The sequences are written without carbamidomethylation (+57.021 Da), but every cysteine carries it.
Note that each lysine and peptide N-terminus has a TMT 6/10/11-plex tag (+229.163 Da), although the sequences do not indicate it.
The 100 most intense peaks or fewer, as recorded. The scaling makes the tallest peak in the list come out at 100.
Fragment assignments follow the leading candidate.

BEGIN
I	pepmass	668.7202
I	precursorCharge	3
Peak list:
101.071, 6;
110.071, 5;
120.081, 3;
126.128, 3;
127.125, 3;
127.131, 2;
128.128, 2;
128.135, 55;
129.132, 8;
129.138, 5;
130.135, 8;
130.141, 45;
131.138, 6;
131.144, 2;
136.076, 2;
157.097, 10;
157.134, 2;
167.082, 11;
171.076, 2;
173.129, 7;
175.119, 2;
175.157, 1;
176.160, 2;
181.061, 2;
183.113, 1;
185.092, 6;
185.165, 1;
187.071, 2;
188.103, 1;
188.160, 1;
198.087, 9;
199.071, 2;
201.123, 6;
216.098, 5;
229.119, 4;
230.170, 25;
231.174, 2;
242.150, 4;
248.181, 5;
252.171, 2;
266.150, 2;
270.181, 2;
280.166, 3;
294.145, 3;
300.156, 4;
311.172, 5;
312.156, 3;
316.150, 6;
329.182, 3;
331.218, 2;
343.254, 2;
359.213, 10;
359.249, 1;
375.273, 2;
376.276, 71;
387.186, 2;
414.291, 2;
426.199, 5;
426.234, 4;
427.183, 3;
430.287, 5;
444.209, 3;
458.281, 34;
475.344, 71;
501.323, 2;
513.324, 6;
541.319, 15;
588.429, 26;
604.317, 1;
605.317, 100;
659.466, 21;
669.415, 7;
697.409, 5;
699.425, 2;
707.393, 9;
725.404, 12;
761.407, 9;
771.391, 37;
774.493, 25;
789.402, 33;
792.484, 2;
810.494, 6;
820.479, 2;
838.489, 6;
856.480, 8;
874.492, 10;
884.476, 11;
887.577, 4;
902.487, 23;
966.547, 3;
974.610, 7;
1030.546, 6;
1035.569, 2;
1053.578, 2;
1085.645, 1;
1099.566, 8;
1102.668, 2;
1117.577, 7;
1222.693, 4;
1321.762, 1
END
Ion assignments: 605.317 is b3 | 376.276 is y1 | 475.344 is y2 | 128.135 is tag reporter | 130.141 is tag reporter | 771.391 is b5-H2O | 458.281 is b2 | 789.402 is b5 | 588.429 is y3 | 230.170 is cleaved tag | 774.493 is y5 | 902.487 is b6 | 659.466 is y4 | 541.319 is b3-CH4SO | 725.404 is b5-CH4SO | 167.082 is int PS-H2O | 884.476 is b6-H2O | 157.097 is int PS-CO | 359.213 is b1 | 874.492 is a6 | 761.407 is a5 | 198.087 is int QS-H2O | 130.135 is tag reporter | 129.132 is tag reporter | 1099.566 is b8-H2O | 173.129 is int SI-CO | 974.610 is y7 | 1117.577 is b8 | 316.150 is int SLD | 201.123 is int SI | 101.071 is immonium Q | 1030.546 is b7 | 185.092 is int PS | 838.489 is b6-CH4SO | 131.138 is tag reporter | 430.287 is a2 | 216.098 is int QS | 129.138 is tag reporter | 311.172 is int SIQ-H2O | 300.156 is int LDA | 887.577 is y6 | 242.150 is int IQ | 426.234 is int PSIQ | 229.119 is int LD | 444.209 is int QSLD | 126.128 is tag reporter | 966.547 is b7-CH4SO | 329.182 is int SIQ | 127.125 is tag reporter | 1053.578 is b8-CH4SO | 127.131 is tag reporter | 128.128 is tag reporter | 1102.668 is y8 | 331.218 is a1 | 187.071 is int DA | 387.186 is int SLDA | 131.144 is tag reporter | 231.174 is cleaved tag isotope | 188.103 is int QS-CO | 1085.645 is y8-NH3 | 359.249 is y1-NH3 | 183.113 is int SI-H2O
Candidate peptides:
1. EVM[Oxidation]PSIQSLDALVK [0.99]
Precursor mass error: +0.5 ppm
Cleavages seen: 12 of 13
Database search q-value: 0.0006
Organism: Homo sapiens
Neutral mass: 2003.139 Da
Order taken from the database: P4-S5

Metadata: The specimen is from Homo sapiens. Experimental condition: material: esophageal biopsy; multiplexed: Barrett's esophagus, paired adjacent normal and non-Barrett's control biopsies. The protein sample was treated with trypsin for digestion. Spectra from Q Exactive HF-X. These are deconvoluted peaks, so an ion of higher charge, the precursor included, can appear at its 1+ m/z.